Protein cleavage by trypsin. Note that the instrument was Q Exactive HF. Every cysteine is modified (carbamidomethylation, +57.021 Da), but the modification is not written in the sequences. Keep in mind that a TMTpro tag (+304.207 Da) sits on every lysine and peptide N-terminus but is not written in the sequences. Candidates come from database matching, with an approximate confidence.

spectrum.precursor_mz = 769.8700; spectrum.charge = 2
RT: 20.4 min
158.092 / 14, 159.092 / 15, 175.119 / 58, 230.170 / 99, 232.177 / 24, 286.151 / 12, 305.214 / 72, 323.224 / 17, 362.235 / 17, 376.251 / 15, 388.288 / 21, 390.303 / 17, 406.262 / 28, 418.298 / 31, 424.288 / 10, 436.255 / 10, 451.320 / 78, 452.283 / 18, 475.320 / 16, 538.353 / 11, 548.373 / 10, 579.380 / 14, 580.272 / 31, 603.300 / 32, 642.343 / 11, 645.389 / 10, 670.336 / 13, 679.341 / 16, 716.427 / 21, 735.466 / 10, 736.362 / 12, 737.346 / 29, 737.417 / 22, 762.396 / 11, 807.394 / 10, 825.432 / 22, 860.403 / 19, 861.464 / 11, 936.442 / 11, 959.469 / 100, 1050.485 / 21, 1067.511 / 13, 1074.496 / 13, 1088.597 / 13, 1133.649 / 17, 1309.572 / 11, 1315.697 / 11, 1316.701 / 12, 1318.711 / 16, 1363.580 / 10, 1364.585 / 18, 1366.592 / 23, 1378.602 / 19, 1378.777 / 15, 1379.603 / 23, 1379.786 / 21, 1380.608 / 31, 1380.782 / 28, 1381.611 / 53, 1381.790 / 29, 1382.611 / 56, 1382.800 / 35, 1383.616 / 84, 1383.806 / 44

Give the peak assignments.
175.119 y(1) +R; 603.300 y(4) +NWQ; 860.403 y(7) +GAE; 959.469 y(8) +V; 1074.496 y(9) +D; 580.272 b(2) +CD; 679.341 b(3) +V; 736.362 b(4) +G; 807.394 b(5) +A; 936.442 b(6) +E; 1050.485 b(7) +N; 158.092 y(1)-NH3; 286.151 y(2)-NH3; 159.092 immonium W; 305.214 intact tag

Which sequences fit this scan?
1. CDVGAENWQR | confident

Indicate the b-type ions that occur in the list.
b2, b3, b4, b5, b6 and b7.